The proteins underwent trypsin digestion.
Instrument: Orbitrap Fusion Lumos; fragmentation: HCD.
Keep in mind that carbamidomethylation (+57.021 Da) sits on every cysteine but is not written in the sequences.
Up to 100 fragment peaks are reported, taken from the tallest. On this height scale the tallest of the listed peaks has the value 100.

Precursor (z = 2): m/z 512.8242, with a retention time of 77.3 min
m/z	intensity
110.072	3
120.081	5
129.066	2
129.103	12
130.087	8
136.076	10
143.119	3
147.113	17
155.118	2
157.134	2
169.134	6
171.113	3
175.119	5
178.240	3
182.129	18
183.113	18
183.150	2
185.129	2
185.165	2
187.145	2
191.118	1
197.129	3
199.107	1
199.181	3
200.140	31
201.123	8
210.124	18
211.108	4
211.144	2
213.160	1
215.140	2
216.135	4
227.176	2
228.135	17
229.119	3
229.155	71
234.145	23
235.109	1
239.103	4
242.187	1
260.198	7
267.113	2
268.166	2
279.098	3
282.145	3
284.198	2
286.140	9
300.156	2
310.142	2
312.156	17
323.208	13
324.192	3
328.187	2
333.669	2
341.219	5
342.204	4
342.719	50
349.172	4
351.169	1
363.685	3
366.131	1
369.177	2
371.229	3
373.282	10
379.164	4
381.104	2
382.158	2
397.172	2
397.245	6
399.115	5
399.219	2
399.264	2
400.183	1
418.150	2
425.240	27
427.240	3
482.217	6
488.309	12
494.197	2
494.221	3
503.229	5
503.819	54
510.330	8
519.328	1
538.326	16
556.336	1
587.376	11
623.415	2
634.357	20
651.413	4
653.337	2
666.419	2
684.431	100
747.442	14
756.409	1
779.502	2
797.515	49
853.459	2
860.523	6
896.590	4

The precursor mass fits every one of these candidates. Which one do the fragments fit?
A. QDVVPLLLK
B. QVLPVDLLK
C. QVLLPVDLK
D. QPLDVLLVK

It's B: QVLPVDLLK.

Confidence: very high, 99%
Peak labels:
y1-18: 129.103
y1-17: 130.087
y1: 147.113
PV-28 internal: 169.134
LP-28 internal: 183.150
VL-28 internal: 185.165
PV internal: 197.129
LL-28 internal: 199.181
a2: 200.140
DL-28 internal: 201.123
b2-18: 210.124
b2-17: 211.108
LP internal: 211.144
VL internal: 213.160
LL internal: 227.176
b2: 228.135
DL internal: 229.119
y2-18: 242.187
y2: 260.198
PVD internal: 312.156
b3-18: 323.208
b3-17: 324.192
VDL internal: 328.187
b3: 341.219
DLL internal: 342.204
y6(2+): 342.719
y3: 373.282
y7(2+): 399.264
LPVD internal: 425.240
y4: 488.309
p-18(2+): 503.819
b5-18: 519.328
PVDLL internal: 538.326
y5: 587.376
b6-18: 634.357
y6-18: 666.419
y6: 684.431
b7-18: 747.442
y7-18: 779.502
y7: 797.515
b8-18: 860.523
y8: 896.590